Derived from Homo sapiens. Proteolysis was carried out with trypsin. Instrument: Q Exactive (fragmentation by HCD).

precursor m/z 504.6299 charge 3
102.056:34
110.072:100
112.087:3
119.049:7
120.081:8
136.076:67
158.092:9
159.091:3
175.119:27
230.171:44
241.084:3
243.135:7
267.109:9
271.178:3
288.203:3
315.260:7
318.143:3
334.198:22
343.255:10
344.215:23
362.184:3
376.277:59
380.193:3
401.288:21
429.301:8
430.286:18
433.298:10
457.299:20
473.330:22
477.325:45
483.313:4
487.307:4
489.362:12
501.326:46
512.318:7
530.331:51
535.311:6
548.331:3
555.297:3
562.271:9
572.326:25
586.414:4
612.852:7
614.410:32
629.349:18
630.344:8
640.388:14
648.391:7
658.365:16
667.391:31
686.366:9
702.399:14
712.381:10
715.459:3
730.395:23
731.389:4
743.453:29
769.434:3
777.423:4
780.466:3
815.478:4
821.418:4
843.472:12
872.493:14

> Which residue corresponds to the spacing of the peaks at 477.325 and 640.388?
Delta = 163.063; match: tyrosine (Y) (residue mass 163.063).

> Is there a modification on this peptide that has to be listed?
Yes, a TMT 6/10/11-plex tag on the N-terminus and a TMT 6/10/11-plex tag on K9.

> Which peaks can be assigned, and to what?
102.056 = immonium E | 136.076 = immonium Y | 230.171 = intact tag | 315.260 = a1 | 343.255 = b1 | 376.277 = y1 | 430.286 = b2 | 473.330 = a3 | 477.325 = y2 | 483.313 = b3-H2O | 501.326 = b3 | 586.414 = a4 | 614.410 = b4 | 640.388 = y3 | 715.459 = a5 | 743.453 = b5 | 769.434 = y4 | 872.493 = b6

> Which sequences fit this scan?
- [TMT6plex]-LSALEEYTK[TMT6plex]	secure

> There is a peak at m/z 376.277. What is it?
Peak at m/z 376.277, assigned y1: the last residue (K), charge 1+.

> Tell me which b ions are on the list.
b1, b2, b3, b4, b5 and b6.

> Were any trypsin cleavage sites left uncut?
None were missed.